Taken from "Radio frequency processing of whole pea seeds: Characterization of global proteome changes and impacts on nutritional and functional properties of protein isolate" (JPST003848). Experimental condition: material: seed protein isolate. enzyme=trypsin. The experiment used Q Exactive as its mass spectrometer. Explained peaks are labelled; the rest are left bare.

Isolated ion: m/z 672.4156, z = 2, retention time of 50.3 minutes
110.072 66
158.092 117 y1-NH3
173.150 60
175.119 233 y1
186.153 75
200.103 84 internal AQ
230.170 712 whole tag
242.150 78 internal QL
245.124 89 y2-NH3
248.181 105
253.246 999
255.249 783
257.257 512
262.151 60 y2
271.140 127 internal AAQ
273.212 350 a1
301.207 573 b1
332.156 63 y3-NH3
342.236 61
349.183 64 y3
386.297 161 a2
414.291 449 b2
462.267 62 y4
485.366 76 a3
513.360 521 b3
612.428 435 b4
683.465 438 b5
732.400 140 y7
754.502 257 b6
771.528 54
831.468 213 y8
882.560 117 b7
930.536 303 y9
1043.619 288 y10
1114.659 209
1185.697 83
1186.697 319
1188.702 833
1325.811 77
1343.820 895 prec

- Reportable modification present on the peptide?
  Yes. Modification(s): a TMT 6/10/11-plex tag on the N-terminus.

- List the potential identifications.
  (+229.16)-AIVVAAQLSSR
Confidence in the match: 99%
Other possibilities: none found

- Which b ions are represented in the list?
  b1, b2, b3, b4, b5, b6 and b7.